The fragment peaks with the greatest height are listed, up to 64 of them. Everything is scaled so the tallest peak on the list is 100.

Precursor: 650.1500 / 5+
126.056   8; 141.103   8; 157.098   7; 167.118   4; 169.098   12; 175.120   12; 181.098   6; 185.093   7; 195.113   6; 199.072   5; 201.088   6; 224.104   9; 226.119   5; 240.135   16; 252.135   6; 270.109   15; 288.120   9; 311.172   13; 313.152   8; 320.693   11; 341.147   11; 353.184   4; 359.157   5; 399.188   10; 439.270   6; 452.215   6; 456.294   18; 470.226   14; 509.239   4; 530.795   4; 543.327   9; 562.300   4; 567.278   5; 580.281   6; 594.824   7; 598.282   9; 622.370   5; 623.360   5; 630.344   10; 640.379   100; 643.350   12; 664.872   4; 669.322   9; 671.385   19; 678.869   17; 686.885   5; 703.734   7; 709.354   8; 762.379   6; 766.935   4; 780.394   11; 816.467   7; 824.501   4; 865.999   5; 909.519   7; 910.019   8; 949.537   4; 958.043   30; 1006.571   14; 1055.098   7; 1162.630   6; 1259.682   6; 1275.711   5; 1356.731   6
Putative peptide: ESAAPAAAPTAEAPPPSVVTRPEPQALPSPAIR
P(correct): 0.99
Could also be: n/a
Mass error: +2.8 ppm
Share of listed intensity explained: 75%
Cleavages seen: 17 of 32
Source protein: Probable ATP-dependent RNA helicase DDX17 (DDX17, Q92841)
Location: 36-68
Protein's organism: Homo sapiens
Order not fixed by the main ion series: E1-A3, P5-A7, P9-A13, T20-R21, P22-Q25, A26-L27, P30-I32
Identified fragments: y1 175.12, y4 456.29, y5 543.33, y6 640.38, y6(2+) 320.69, y8 824.50, y12 1275.71, y14(2+) 766.94, y15(2+) 816.47, y16(2+) 866.00, y17(2+) 909.52, y18(2+) 958.04, y19(2+) 1006.57, y19(3+) 671.39, y20(2+) 1055.10, y20(3+) 703.73, b3 288.12, b4 359.16, b7 598.28, b8 669.32, y4-17 439.27, y6-18 622.37, y18-17(2+) 949.54, b2-18 199.07, b3-18 270.11, b4-18 341.15, b6-18 509.24, int AP-28 141.10, int PS-28 157.10, int PP-28 167.12, int AP 169.10, int PS 185.09, int PP 195.11, int AE 201.09, int PQ 226.12, int AAP 240.14, int AAPA 311.17, int PSPA 353.18, int PTAE 399.19, int PEPQ 452.22, int PTAEA 470.23, int PTAEAP 567.28, y17(2+)+i 910.02

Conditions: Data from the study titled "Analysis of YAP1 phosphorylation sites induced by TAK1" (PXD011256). The sample was obtained from Homo sapiens. The study maps YAP residues phosphorylated by the kinase TAK1. Flag-tagged YAP was immunoprecipitated from HEK293T cells co-transfected with HA-tagged wild-type TAK1 or a kinase-dead TAK1 mutant, and its phosphorylation sites were compared by LC-MS/MS. Experimental condition: strain: HEK293T; material: cells; genotype: Flag-YAP with HA-TAK1 overexpression; extract: anti-Flag immunoprecipitate (YAP). The peptides come from proteins digested with trypsin. The instrument in this experiment was LTQ Orbitrap Elite; ions were fragmented by HCD.